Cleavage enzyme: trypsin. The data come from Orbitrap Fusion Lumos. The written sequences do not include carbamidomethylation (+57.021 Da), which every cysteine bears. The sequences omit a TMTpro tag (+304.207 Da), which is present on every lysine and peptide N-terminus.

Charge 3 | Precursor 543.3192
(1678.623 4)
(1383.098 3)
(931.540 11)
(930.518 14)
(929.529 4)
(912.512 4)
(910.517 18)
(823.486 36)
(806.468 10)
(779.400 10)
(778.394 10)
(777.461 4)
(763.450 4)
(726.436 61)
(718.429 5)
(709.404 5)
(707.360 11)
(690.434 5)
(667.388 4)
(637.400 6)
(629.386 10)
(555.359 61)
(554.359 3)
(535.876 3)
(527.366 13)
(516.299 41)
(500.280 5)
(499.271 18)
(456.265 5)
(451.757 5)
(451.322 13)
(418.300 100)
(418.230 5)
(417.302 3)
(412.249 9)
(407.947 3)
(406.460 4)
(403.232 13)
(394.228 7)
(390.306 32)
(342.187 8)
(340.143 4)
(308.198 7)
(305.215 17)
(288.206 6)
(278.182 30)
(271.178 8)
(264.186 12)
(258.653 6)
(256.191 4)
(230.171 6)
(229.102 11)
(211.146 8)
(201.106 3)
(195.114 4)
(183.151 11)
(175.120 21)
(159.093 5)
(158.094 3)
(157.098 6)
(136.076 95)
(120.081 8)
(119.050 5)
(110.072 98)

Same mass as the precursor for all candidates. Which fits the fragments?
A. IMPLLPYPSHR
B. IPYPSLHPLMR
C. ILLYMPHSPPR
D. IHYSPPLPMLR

D, which is IHYSPPLPMLR.

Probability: 99%
Fragment matches:
110.072 → immonium H
136.076 → immonium Y
158.094 → y(1)-NH3
175.120 → y(1)
183.151 → internal-PL-CO
195.114 → internal-PP
201.106 → internal-PM-CO
211.146 → internal-PL
229.102 → internal-PM
258.653 → y(4)^2+
271.178 → y(2)-NH3
278.182 → b(2)^2+
288.206 → y(2)
305.215 → cleaved tag
308.198 → internal-PPL
342.187 → internal-LPM
390.306 → a(1)
394.228 → b(4)-H2O^2+
403.232 → b(4)^2+
412.249 → y(7)^2+
418.300 → b(1)
451.757 → b(5)^2+
499.271 → y(4)-NH3
500.280 → b(6)^2+
516.299 → y(4)
527.366 → a(2)
555.359 → b(2)
629.386 → y(5)
690.434 → a(3)
709.404 → y(6)-NH3
718.429 → b(3)
726.436 → y(6)
806.468 → y(7)-NH3
823.486 → y(7)
910.517 → y(8)